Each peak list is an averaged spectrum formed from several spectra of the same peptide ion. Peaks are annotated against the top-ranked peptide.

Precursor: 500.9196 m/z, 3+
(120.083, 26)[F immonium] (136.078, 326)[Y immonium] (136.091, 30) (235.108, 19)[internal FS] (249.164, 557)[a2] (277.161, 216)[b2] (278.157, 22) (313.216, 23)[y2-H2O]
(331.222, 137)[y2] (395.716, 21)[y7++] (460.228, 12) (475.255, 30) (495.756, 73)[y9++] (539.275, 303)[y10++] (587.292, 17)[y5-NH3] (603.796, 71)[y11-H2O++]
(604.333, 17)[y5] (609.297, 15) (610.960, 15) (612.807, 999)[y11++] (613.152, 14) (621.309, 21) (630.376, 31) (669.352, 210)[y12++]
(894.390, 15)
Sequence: YLFSAESVASDRR
Match confidence: 0.99
Modified residues: none
Molecular formula: C65H101N19O22
Calculated mass: 1499.7369 Da
Bond coverage: 7 of 12

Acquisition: Origin (species): Zea mays. Method used for fragmentation: CID.